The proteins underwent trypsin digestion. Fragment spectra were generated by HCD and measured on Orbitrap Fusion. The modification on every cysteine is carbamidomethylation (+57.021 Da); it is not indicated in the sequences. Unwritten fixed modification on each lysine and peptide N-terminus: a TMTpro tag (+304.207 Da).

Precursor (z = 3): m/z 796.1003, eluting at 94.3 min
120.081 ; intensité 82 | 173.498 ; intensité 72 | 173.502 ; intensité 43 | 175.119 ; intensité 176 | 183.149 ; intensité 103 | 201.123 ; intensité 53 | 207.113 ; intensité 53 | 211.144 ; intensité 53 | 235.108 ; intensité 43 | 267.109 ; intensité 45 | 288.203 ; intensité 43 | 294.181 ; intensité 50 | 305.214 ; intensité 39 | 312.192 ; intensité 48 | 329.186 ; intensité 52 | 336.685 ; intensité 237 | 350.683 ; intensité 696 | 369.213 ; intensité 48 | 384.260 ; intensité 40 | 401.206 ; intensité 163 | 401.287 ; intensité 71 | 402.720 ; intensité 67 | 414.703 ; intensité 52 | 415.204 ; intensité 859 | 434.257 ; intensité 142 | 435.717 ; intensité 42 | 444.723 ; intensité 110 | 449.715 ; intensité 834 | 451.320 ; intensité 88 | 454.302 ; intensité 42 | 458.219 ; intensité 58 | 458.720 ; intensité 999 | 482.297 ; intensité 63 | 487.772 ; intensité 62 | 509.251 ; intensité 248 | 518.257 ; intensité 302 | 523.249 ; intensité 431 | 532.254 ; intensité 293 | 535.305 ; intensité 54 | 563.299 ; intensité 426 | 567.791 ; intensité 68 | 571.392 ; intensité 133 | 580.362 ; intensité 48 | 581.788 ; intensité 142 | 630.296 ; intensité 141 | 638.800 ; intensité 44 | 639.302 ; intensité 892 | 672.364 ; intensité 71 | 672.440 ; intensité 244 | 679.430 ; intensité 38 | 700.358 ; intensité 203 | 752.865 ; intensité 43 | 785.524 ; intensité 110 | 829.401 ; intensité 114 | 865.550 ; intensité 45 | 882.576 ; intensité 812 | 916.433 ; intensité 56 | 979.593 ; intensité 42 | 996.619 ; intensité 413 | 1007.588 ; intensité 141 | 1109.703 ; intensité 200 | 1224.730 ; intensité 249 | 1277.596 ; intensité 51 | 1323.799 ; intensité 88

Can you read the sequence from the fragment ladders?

The precursor m/z of 796.1003 at charge 3+ translates to a neutral mass of 2385.279 Da.

The y series goes from the C-terminus, and its starting value is water plus a proton (19.018):
y1 175.119: +156.101 = R
y2 288.203: +113.084 = L/I
y3 401.287: +113.084 = L/I
y5 571.392: +170.105 = a gap that could be A + V, or G + L/I
y6 672.440: +101.048 = T
y7 785.524: +113.084 = L/I
y8 882.576: +97.052 = P
y9 996.619: +114.043 = N
y10 1109.703: +113.084 = L/I
y11 1224.730: +115.027 = D
y12 1323.799: +99.069 = V
From the last y ion to the whole peptide (MH+): 1062.49 = an unread stretch

The b series goes from the N-terminus, and its starting value is a proton (1.007):
b1 434.257: +433.250 = E with the terminal +304.21
b2 563.299: +129.042 = E
b3 700.358: +137.059 = H
b4 829.401: +129.043 = E
b5 916.433: +87.032 = S
b 1277.596: +361.163 = an unread stretch

b 916.433 plus y 1323.799 differs from the neutral mass plus two protons by 147.06 = F

From these steps alone: EEHESFVDLNPLT[170.105]LLR. Each L may be isoleucine.

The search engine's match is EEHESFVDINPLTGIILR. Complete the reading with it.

170.105 Da is GI, whose residues add up to 170.106.
Peptide mass: 2385.286 Da (calculated).

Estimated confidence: 0.99
Assignments:
120.081 imm(F)
175.119 y1
183.149 int PL-CO
207.113 int SF-CO
211.144 int PL
235.108 int SF
267.109 int EH
288.203 y2
294.181 int PLT-H2O
305.214 whole tag
312.192 int PLT
350.683 b3++
369.213 int PLTG
384.260 y3-NH3
401.287 y3
415.204 b4++
434.257 b1
449.715 b5-H2O++
458.720 b5++
482.297 int PLTGI
523.249 b6-H2O++
532.254 b6++
535.305 a2
563.299 b2
571.392 y5
581.788 b7++
630.296 b8-H2O++
639.302 b8++
672.364 a3
672.440 y6
700.358 b3
752.865 b10++
785.524 y7
829.401 b4
865.550 y8-NH3
882.576 y8
916.433 b5
979.593 y9-NH3
996.619 y9
1109.703 y10
1224.730 y11
1277.596 b8
1323.799 y12